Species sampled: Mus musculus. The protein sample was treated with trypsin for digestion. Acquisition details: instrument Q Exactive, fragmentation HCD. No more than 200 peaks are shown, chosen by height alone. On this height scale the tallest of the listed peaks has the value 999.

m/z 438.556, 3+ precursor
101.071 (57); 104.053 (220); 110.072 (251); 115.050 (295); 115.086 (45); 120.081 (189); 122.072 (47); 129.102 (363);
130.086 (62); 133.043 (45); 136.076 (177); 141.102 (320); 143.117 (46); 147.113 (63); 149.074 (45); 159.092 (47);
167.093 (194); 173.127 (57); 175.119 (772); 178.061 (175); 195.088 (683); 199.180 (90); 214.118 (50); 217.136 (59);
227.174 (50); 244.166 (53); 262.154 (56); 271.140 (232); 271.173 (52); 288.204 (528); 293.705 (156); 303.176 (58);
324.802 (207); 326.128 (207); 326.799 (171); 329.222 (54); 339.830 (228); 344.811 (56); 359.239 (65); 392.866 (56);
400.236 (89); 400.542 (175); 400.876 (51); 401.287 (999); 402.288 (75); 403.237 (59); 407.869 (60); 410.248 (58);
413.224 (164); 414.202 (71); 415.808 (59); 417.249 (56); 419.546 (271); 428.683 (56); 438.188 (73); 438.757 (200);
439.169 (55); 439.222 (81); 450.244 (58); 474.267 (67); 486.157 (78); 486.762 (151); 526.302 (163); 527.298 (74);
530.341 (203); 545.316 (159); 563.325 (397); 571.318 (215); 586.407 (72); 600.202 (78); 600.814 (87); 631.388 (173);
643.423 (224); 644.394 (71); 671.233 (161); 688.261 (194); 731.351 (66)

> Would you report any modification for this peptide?
Yes. Modification entry: carbamidomethylation on C4 and a diglycine remnant of ubiquitin on K7.

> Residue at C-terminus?
The residue is arginine (R).

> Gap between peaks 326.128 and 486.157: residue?
The peaks are 160.029 apart, matching cysteine (C) with carbamidomethylation with residue mass 160.031.

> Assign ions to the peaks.
175.119 -> y1+ | 288.204 -> y2+ | 401.287 -> y3+ | 643.423 -> y4+ | 419.546 -> y9+++ | 195.088 -> b2+ | 326.128 -> b3+ | 486.157 -> b4+ | 600.202 -> b5+ | 671.233 -> b6+ | 271.173 -> y2-NH3+ | 167.093 -> a2+ | 104.053 -> imm. M | 110.072 -> imm. H | 133.043 -> imm. C(cam) | 402.288 -> y3+ isotope

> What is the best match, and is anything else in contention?
GHMC[Carbamidomethyl]NAK[GG]LLR
Confidence: high, 99%